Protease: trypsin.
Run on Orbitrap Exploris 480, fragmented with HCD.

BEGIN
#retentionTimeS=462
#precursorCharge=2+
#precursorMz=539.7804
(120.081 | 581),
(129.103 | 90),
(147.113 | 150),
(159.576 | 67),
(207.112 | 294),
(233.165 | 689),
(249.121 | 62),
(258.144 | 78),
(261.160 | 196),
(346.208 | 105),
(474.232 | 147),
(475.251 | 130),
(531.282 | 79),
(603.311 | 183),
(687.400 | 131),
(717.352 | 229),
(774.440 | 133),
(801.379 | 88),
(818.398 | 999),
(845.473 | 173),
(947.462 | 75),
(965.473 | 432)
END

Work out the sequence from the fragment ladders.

The precursor, m/z 539.7804 with charge state 2+, has neutral mass 1077.546 Da.

Starting from water plus a proton (19.018), the y series reads from the C-terminus:
y1 147.113: +128.095 = K
y3 346.208: +199.095 = maybe A + Q; order not shown
y4 475.251: +129.043 = E
y5 603.311: +128.060 = Q
y6 717.352: +114.041 = N
y7 818.398: +101.046 = T
y8 965.473: +147.075 = F
Step from the last y ion to MH+: 113.08 = L/I

Sequence with mass gaps: LFTNQE<199.095>K. Any L could be I.

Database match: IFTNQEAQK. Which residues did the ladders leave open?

Gap 199.095 -> AQ (199.096)
Peptide mass: 1077.545 Da (calculated).

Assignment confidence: 0.99
Fragment annotation:
mz,ion
147.113,y1
346.208,y3
475.251,y4
603.311,y5
717.352,y6
818.398,y7
965.473,y8
261.160,b2
129.103,y1-H2O
258.144,y2-NH3
801.379,y7-NH3
947.462,y8-H2O
474.232,y8-H2O²⁺
233.165,a2
120.081,immonium F